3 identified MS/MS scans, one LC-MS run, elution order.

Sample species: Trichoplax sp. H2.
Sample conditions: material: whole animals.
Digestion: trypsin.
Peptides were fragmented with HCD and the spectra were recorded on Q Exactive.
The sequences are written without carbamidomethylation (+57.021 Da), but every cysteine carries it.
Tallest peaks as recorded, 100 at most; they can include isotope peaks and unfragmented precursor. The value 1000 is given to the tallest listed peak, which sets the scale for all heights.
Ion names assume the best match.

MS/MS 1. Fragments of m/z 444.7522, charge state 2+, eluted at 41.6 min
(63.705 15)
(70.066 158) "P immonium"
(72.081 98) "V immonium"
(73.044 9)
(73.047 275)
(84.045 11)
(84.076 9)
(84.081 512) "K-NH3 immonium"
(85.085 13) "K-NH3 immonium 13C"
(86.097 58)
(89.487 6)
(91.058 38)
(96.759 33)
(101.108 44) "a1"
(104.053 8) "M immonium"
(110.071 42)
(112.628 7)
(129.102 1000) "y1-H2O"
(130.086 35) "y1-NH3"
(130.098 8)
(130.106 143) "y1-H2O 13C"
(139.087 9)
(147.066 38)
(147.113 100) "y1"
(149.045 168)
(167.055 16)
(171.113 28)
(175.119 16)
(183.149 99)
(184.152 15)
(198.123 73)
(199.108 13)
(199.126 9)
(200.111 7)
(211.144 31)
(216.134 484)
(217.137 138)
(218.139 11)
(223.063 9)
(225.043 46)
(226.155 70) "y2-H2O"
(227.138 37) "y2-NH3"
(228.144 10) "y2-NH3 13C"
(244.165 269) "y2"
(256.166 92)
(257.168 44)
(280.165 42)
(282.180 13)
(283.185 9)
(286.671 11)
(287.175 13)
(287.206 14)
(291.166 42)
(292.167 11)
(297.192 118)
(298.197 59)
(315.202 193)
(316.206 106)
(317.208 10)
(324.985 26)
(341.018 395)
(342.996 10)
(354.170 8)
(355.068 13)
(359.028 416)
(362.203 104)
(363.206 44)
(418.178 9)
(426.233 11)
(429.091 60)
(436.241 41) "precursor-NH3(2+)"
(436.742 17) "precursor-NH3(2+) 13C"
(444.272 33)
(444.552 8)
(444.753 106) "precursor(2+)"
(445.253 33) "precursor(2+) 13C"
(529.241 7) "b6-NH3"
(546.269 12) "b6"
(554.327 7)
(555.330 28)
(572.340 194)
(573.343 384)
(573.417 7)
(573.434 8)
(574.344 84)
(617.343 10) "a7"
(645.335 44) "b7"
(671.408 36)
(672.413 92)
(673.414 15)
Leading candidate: KGASAMVPK
Match confidence: 0.90
Neutral mass: 887.490 Da
Likely co-fragmented peptide: SKVPIAGSK (2+, m/z 443.77): b2 216.134 | y3 291.166 | b3 315.202 | y4 362.203 | y6 572.340 | y7 671.408

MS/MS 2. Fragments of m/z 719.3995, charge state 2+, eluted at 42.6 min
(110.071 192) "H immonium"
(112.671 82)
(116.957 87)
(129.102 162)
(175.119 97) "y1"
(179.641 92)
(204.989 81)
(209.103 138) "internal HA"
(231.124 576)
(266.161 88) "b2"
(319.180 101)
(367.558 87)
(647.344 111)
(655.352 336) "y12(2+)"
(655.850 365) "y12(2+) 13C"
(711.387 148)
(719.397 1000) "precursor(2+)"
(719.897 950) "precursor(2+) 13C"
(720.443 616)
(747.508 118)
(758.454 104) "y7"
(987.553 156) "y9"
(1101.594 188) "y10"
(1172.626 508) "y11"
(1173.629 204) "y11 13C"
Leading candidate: KHANQTLVVNSAR
Match confidence: 0.99
Neutral mass: 1436.784 Da

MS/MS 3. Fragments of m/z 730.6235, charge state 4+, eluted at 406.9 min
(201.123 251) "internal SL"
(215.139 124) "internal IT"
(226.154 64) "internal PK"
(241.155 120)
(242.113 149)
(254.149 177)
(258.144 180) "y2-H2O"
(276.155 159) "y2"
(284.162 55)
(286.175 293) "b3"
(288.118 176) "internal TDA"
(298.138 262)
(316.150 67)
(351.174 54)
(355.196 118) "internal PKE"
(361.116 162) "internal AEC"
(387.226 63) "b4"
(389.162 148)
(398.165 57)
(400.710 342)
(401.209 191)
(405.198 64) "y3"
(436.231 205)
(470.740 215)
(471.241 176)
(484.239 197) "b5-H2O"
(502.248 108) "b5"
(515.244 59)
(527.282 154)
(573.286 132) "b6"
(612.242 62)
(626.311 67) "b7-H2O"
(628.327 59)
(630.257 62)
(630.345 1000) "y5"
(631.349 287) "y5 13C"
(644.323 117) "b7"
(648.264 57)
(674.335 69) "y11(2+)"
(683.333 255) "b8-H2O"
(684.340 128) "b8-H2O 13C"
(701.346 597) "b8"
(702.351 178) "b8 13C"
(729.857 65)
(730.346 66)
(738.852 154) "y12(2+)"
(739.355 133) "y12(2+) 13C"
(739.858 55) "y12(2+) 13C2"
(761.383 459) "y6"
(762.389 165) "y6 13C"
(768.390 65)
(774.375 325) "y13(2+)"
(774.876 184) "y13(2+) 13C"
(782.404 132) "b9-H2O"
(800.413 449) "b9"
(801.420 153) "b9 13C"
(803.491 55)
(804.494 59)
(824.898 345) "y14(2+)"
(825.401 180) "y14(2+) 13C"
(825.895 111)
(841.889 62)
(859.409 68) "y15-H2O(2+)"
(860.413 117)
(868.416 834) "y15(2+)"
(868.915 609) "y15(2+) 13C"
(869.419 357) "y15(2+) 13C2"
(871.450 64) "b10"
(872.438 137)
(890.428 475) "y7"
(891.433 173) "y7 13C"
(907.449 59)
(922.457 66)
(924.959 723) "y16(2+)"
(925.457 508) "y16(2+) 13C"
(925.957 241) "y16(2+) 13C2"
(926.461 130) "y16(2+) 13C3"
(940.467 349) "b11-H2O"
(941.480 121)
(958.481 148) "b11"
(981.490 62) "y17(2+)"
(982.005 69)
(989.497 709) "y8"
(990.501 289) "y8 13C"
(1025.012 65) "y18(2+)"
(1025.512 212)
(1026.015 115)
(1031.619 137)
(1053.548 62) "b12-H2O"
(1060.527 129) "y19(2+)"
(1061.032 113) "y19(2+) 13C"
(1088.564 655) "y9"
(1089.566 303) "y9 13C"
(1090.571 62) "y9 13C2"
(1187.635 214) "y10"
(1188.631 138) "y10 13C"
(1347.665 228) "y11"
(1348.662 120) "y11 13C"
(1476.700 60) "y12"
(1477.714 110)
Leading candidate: TAITDAAGVASLLSTAECVVVEMPKEEK
Match confidence: 0.99
Neutral mass: 2918.465 Da